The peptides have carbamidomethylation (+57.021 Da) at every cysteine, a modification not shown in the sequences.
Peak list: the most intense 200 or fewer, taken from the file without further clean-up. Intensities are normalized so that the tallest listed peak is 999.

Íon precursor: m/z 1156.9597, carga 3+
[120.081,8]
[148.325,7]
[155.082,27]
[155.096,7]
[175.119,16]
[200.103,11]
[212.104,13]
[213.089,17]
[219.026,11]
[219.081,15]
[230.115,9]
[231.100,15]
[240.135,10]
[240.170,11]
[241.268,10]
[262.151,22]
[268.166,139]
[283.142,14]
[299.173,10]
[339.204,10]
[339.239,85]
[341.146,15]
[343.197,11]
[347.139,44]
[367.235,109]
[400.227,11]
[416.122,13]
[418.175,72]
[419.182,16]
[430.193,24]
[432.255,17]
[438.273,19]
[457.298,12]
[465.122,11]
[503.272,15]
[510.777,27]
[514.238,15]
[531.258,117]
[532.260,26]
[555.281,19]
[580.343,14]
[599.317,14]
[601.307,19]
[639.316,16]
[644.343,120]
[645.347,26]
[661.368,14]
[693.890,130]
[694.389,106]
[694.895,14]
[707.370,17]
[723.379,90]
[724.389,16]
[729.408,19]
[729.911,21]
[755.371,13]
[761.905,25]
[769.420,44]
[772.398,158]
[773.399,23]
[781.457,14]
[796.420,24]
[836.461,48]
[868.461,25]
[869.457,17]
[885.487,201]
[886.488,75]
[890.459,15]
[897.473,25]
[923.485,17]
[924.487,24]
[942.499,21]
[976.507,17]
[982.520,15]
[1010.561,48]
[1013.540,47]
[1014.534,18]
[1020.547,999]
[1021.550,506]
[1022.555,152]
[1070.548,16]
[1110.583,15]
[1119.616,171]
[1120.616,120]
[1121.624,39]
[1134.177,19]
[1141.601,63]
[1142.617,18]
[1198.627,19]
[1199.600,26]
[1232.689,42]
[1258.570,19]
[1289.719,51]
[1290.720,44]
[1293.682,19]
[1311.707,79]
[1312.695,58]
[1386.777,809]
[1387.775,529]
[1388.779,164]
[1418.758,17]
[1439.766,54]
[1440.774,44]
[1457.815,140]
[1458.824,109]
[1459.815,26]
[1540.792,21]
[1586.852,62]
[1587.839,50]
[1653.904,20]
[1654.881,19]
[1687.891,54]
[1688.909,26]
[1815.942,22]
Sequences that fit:
* AM[+15.9949]QALLQIQQGLQTLQTEAPGLVPSLGSFGISR | 0.99
Modifications: oxidation on M2; Elemental formula: C152H254N42O48S; Observed mass: 3467.857 Da; Order not shown by the fragments: A1-M2, T14-L15, G27-F29, G30-I31
Marked peaks:
- y1 +R, 175.119
- y2 +S, 262.151
- y4 +GI, 432.255
- y7 +GSF, 723.379
- y8 +L, 836.461
- y9 +S, 923.485
- y10 +P, 1020.547
- y10 2+, 510.777
- y11 +V, 1119.616
- y12 +L, 1232.689
- y13 +G, 1289.719
- y14 +P, 1386.777
- y14 2+, 693.890
- y15 +A, 1457.815
- y15 2+, 729.408
- y16 +E, 1586.852
- y17 +T, 1687.891
- y18 +Q, 1815.942
- b2 +AM[+15.9949], 219.081
- b3 +Q, 347.139
- b4 +A, 418.175
- b5 +L, 531.258
- b6 +L, 644.343
- b7 +Q, 772.398
- b8 +I, 885.487
- b9 +Q, 1013.540
- b10 +Q, 1141.601
- b11 +G, 1198.627
- b12 +L, 1311.707
- b13 +Q, 1439.766
- b15 +TL, 1653.904
- b2-CH4SO, 155.082
- b3-CH4SO, 283.142
- b5-NH3, 514.238
- b6-CH4SO, 580.343
- b7-NH3, 755.371
- b8-NH3, 868.461
- internal QA, 200.103
- internal QT-H2O, 212.104
- internal TE-H2O, 213.089
- internal QT, 230.115
- internal TE, 231.100
- internal PGL, 268.166
- internal QGL, 299.173
- internal APGL, 339.204
- internal LQT, 343.197
- internal PGLV, 367.235
- internal QTEA, 430.193
- imm. F, 120.081
- b4 isotope, 419.182
- b5 isotope, 532.260
- b6 isotope, 645.347
- y14 2+ isotope, 694.389
- y14 2+ 2nd isotope, 694.895
- y7 isotope, 724.389
- y15 2+ isotope, 729.911
- b7 isotope, 773.399
- b8-NH3 isotope, 869.457
- b8 isotope, 886.488
- y10 isotope, 1021.550
- y10 2nd isotope, 1022.555
- y11 isotope, 1120.616
- y11 2nd isotope, 1121.624
- y13 isotope, 1290.720
- y14 isotope, 1387.775
- y14 2nd isotope, 1388.779
- b13 isotope, 1440.774
- y15 isotope, 1458.824
- y15 2nd isotope, 1459.815
- y17 isotope, 1688.909

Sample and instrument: The sample originates from Homo sapiens. Experimental condition: run type: fraction series; strain: HEK293; material: cells; dose: 250 µg peptide; fraction: 03. Peptides were generated by digestion with trypsin. Fragmentation = HCD.